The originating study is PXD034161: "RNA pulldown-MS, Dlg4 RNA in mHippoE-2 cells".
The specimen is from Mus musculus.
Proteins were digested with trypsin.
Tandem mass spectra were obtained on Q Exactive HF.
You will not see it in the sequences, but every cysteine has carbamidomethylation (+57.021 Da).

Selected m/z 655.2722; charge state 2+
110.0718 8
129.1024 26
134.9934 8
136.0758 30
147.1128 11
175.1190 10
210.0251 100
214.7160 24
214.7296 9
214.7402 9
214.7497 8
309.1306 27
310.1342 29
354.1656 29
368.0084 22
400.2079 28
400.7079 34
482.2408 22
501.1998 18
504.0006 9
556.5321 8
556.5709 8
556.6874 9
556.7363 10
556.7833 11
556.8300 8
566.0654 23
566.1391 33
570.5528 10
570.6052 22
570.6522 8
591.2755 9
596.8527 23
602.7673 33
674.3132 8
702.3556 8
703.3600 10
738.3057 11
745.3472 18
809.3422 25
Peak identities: 175.1190 -> y(1) | 738.3057 -> y(6) | 809.3422 -> y(7) | 354.1656 -> b(3) | 501.1998 -> b(4) | 674.3132 -> y(6)-CH4SO | 745.3472 -> y(7)-CH4SO
First choice: (pyro)-QELM(ox)ASM(ox)EEAR - high
PTMs: cyclisation to pyroglutamate on the N-terminus, oxidation on M4 and oxidation on M7
Theoretical neutral mass: 1308.5326 Da
Error: -2.1 ppm
Bond coverage: 4 of 10
Protein match: Plectin (Plec, Q9QXS1)
Position in protein: 2691-2701
Protein's organism: Mus musculus
Observed mass: 1308.530 Da